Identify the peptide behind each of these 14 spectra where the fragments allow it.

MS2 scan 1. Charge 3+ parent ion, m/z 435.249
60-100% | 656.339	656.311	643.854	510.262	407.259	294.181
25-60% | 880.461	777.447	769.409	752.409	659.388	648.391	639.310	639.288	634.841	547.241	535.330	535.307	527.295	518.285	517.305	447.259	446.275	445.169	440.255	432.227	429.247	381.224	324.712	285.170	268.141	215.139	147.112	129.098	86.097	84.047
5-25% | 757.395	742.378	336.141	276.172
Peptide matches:
* QRLEELQLFK	secure, 99%
Residues whose order the peaks leave open: Q1-R2, L3-E4
Explained peaks: {"86.097": "immonium L/I", "147.112": "y1", "268.141": "b2-17", "276.172": "y2-18", "285.170": "b2", "294.181": "y2", "324.712": "y5(2+)", "381.224": "b3-17", "407.259": "y3", "429.247": "precursor-18(3+)", "510.262": "b4-17", "527.295": "b4", "535.330": "y4", "639.310": "b5-17", "656.339": "b5", "769.409": "b6", "777.447": "y6", "880.461": "b7-17"}

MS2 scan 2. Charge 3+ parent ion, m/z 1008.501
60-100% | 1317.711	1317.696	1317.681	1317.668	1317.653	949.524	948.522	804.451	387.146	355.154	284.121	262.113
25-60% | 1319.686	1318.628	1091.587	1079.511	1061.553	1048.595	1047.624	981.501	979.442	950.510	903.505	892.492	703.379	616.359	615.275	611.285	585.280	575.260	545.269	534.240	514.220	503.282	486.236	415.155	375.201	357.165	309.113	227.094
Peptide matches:
* FNLAEFQEVWQQSVPEGMVTSLDQLK	probable, 90%
Residues whose order the peaks leave open: F1-L3, A4-E8, V9-V14, P15-E16, G17-M18, T20-S21, D23-K26
Explained peaks: {"284.121": "int. PEG", "375.201": "b3", "503.282": "y4", "615.275": "int. PEGMVT", "616.359": "y5", "804.451": "y7", "903.505": "y8", "979.442": "b8", "1091.587": "y10", "1317.668": "y12"}

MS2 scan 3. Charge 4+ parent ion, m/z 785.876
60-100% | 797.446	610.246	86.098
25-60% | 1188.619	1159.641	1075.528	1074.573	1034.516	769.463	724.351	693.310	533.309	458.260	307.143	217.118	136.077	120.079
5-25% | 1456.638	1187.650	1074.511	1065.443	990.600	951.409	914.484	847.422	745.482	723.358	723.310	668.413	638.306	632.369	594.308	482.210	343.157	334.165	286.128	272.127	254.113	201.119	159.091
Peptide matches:
* RLTSPLEYNLPSSLLDFENDLIESSC(+57.02)K	probable, 90%
Residues whose order the peaks leave open: R1-L6, Y8-N9, P11-L15, D16-I22, E23-S25, C26-K27
Explained peaks: {"86.098": "immonium L/I", "120.079": "immonium F", "136.077": "immonium Y", "254.113": "int. PSS-18", "272.127": "int. PSS", "307.143": "y2", "610.246": "y5", "668.413": "b6", "769.463": "a7", "797.446": "b7", "1074.573": "b9", "1187.650": "b10", "1456.638": "y12"}

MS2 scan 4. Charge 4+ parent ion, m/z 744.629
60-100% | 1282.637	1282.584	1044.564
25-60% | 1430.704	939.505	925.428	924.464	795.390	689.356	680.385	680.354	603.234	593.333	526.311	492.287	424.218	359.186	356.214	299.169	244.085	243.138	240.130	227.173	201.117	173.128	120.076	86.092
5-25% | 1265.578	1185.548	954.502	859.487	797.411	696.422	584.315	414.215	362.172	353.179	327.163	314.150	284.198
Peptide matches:
* ILEAVGLQDIAPSPAAFPNFEDSTLFGR	probable, 90%
Residues whose order the peaks leave open: A4-L7, Q8-D9, I10-F17, N19-E21, D22-S23, L25-R28
Explained peaks: {"227.173": "b2", "240.130": "int. PAA", "299.169": "int. GLQ", "327.163": "int. SPAA", "353.179": "int. APSP", "356.214": "b3", "492.287": "y4", "593.333": "y5", "603.234": "int. PNFED", "696.422": "b7", "795.390": "y7", "939.505": "b9", "1185.548": "y10", "1282.584": "y11"}

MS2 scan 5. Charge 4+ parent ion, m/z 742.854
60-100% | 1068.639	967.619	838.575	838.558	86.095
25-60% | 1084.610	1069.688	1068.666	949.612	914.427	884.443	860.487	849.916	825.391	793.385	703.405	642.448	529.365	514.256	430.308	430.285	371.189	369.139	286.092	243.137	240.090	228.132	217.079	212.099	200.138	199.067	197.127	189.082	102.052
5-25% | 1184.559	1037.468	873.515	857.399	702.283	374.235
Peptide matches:
* NLLEVSEVEQELAC(+57.02)QNDHSSALQNIK	uncertain, 60%
Explained peaks: {"86.095": "immonium L/I", "200.138": "a2", "228.132": "b2", "243.137": "y4-17(2+)", "371.189": "int. QEL", "374.235": "y3", "793.385": "y14(2+)", "849.916": "y15(2+)", "860.487": "y8", "914.427": "y16(2+)"}

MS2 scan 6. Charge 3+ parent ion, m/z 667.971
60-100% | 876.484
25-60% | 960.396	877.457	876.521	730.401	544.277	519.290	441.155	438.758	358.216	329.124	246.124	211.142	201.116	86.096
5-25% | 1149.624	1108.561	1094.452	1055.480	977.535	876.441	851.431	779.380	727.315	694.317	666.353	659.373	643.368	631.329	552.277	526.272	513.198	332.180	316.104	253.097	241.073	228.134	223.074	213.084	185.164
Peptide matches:
* (-17.03)-QEEAEDPAC(+57.02)IPIFWVSK	probable, 90%
Residues whose order the peaks leave open: Q1-A4, E5-A8, C9-I10, P11-I12, W14-K17
Explained peaks: {"86.096": "immonium L/I", "213.084": "a2", "223.074": "b2-18", "329.124": "int. PAC(+57.02)", "438.758": "y7(2+)", "441.155": "b4", "519.290": "y4", "666.353": "y5", "876.484": "y7", "1149.624": "y9"}

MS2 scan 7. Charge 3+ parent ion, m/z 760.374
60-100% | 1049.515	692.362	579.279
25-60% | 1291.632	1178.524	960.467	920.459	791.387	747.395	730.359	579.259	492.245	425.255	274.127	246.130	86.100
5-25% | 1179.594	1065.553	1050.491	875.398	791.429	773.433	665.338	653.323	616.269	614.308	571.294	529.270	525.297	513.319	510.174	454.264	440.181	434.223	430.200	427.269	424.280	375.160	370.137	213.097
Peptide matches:
* SSEATSALAGLLEEEVLSTTDR	probable, 90%
Residues whose order the peaks leave open: S1-G10, L12-E13, T19-R22
Explained peaks: {"492.245": "y4", "579.279": "y5", "616.269": "b7-18", "692.362": "y6", "791.429": "y7", "875.398": "b10", "920.459": "y8", "1049.515": "y9", "1291.632": "y11"}

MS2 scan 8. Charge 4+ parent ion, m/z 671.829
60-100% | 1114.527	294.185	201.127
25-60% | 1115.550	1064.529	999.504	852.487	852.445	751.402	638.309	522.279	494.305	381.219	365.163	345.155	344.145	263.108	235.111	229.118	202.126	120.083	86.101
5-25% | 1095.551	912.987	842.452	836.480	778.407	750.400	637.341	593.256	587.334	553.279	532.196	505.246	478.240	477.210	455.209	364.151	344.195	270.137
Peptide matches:
* DNDVLLHWAPVEEAGDSTQILFSK	uncertain, 60%
Explained peaks: {"120.083": "immonium F", "381.219": "y3", "494.305": "y4", "999.504": "y18-17(2+)", "1064.529": "b9"}

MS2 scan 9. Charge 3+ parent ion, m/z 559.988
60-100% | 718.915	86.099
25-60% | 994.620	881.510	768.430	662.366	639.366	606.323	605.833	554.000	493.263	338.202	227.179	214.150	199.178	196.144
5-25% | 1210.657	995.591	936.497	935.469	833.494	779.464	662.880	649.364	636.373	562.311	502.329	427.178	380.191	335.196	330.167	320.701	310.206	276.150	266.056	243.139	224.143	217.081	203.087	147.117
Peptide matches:
* QLLLSELLEHLLEK	probable, 90%
Residues whose order the peaks leave open: Q1-L2, E6-L7, E13-K14
Explained peaks: {"86.099": "immonium L/I", "214.150": "a2", "217.081": "int. SE", "224.143": "b2-18", "276.150": "y2", "338.202": "b3-17", "380.191": "int. LEH", "502.329": "y4", "554.000": "precursor-18(3+)", "562.311": "y9(2+)", "605.833": "y10(2+)", "636.373": "b11-18(2+)", "639.366": "y5", "662.366": "y11(2+)", "718.915": "y12(2+)", "768.430": "y6", "779.464": "b7-18", "881.510": "y7", "1210.657": "y10"}

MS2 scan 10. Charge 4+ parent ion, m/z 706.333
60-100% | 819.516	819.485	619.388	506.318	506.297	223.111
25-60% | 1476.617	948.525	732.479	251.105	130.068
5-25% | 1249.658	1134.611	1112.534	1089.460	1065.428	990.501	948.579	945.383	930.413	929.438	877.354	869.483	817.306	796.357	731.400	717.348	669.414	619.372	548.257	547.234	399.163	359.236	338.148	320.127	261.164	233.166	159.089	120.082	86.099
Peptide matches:
* SYSYVC(+57.02)GISSKDEPDWESLIFLAR	probable, 90%
Residues whose order the peaks leave open: S1-Y2, S3-G7, S9-E13, W16-E17, L22-R24
Explained peaks: {"86.099": "immonium L/I", "120.082": "immonium F", "159.089": "immonium W", "223.111": "a2", "251.105": "b2", "320.127": "b3-18", "359.236": "y3", "399.163": "int. PDW", "506.318": "y4", "619.388": "y5", "732.479": "y6", "817.306": "b7", "819.516": "y7", "930.413": "b8", "1134.611": "y9", "1249.658": "y10", "1476.617": "b13"}

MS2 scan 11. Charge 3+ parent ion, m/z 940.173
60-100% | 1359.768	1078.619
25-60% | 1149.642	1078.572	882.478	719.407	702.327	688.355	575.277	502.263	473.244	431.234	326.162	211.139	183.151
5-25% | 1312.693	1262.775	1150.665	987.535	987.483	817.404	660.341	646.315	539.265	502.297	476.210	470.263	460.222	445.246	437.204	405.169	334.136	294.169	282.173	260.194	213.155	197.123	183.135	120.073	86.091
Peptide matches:
* IVAFADAAVEPIDFPIAPVYAASMVLK	probable, 90%
Residues whose order the peaks leave open: I1-A5, D6-A7, A8-D13, P15-I16, A17-V19, A21-V25, L26-K27
Explained peaks: {"260.194": "y2", "334.136": "int. FAD", "431.234": "int. SMVL", "502.263": "int. PVYAA", "502.297": "b5", "688.355": "b7", "719.407": "y7", "882.478": "y8", "1149.642": "y11", "1312.693": "b13", "1359.768": "y13"}

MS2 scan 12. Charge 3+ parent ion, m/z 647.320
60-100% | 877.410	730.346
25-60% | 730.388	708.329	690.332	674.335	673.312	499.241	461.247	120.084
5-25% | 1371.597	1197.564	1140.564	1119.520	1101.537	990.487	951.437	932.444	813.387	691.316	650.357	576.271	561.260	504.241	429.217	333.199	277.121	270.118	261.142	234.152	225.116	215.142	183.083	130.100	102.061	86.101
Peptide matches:
* EFIGNFLELFGPDGAWK	secure, 99%
Residues whose order the peaks leave open: E1-N5, G11-P12, G14-K17
Explained peaks: {"461.247": "y4", "504.241": "int. NFLE", "561.260": "b5", "576.271": "y5", "708.329": "b6", "730.346": "y7", "877.410": "y8", "932.444": "b8-18", "990.487": "y9", "1101.537": "y10-18", "1119.520": "y10"}

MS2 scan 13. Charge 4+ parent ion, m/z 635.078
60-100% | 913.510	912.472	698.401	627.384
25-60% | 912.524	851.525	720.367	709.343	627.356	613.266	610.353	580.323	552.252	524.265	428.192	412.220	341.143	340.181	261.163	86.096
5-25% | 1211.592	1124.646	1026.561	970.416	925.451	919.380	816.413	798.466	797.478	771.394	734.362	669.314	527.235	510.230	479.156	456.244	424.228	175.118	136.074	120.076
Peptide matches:
* LFSFLYQSSPDQVIDVAPELLR	probable, 90%
Residues whose order the peaks leave open: L1-F2, S3-Y6, Q7-Q12, V13-I14, V16-A17, P18-L21
Explained peaks: {"86.096": "immonium L/I", "136.074": "immonium Y", "175.118": "y1", "261.163": "b2", "341.143": "int. PDQ", "456.244": "int. DQVI", "610.353": "y5-17", "627.384": "y5", "771.394": "b6", "797.478": "y7", "912.524": "y8", "1124.646": "y10"}

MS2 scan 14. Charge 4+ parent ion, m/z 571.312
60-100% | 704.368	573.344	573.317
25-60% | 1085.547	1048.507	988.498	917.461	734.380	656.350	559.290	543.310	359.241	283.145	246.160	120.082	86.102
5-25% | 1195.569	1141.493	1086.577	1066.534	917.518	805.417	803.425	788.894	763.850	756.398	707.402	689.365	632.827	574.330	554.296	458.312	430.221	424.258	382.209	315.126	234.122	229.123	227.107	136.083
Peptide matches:
* TTLVLWGGLAYMATQFGILAR	uncertain, 60%
Explained peaks: {"120.082": "immonium F", "246.160": "y2", "359.241": "y3", "554.296": "y10(2+)", "756.398": "y14(2+)"}

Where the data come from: Derived from Homo sapiens. Tryptic digest of 4 µg cell lysate injected directly onto a 2 m, 100 µm i.d. monolithic silica C18 capillary column; 8 h gradient at 500 nL/min; TripleTOF 5600. The enzyme used for digestion was trypsin. For these measurements the instrument was TripleTOF 5600.